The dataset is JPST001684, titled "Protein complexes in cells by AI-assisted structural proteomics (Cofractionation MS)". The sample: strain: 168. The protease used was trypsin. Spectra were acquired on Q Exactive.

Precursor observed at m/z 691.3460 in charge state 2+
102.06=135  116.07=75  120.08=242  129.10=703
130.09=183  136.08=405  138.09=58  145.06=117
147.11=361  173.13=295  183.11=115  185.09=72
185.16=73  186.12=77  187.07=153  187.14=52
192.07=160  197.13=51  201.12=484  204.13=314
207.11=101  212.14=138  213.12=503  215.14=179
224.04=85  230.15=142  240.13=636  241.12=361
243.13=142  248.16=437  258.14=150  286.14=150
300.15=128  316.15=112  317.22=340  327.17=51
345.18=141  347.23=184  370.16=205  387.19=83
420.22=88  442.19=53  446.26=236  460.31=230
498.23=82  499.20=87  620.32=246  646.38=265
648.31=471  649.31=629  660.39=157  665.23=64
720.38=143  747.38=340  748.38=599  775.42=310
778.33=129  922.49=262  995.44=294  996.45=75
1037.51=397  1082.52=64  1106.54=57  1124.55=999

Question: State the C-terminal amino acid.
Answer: K, that is, lysine.

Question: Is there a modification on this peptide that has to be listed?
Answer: Negative.

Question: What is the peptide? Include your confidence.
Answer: GSISDFEGELVTK (99%)

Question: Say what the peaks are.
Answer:
147.11	y1
248.16	y2
347.23	y3
460.31	y4
646.38	y6
775.42	y7
922.49	y8
1037.51	y9
1124.55	y10
145.06	b2
258.14	b3
345.18	b4
129.10	y1-H2O
130.09	y1-NH3
1106.54	y10-H2O
240.13	b3-H2O
327.17	b4-H2O
442.19	b5-H2O
230.15	a3
300.15	GEL internal
316.15	ISD internal
102.06	immonium E
120.08	immonium F